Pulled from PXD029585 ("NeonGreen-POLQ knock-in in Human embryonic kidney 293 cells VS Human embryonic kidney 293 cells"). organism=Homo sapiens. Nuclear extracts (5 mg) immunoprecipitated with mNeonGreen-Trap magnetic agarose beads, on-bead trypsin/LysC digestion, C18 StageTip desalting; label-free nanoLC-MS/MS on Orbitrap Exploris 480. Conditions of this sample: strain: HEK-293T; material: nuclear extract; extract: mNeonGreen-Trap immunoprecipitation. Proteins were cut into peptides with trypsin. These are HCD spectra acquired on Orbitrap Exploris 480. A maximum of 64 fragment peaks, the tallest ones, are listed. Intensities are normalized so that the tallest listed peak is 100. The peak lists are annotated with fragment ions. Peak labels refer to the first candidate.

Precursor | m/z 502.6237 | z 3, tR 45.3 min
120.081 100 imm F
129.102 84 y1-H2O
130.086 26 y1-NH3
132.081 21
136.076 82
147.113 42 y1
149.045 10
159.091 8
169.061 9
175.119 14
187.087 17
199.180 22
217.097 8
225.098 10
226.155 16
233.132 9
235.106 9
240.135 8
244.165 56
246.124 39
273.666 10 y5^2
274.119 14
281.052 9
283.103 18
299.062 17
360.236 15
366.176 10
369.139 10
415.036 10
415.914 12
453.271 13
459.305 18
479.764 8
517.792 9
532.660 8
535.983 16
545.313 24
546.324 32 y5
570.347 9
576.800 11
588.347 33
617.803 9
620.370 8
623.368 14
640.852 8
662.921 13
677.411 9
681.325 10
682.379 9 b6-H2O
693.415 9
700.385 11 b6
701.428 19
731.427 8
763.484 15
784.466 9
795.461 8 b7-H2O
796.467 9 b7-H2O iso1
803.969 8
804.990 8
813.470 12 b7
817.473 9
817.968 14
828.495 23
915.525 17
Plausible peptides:
1) KLLEDTLFPSSKK - probable
Mods: none; Precursor mass error: -0.5 ppm; Matched intensity: 30%; Backbone bonds with an ion: 4 of 12; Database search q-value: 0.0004; Organism: Homo sapiens; Neutral mass: 1504.849 Da; Order taken from the database: K1-T6, P9-K12
Likely also present: SWEEQM[Oxidation]IEVGRK (3+), giving 274.119 b2, 360.236 y3, 459.305 y4, 588.347 y5, 701.428 y6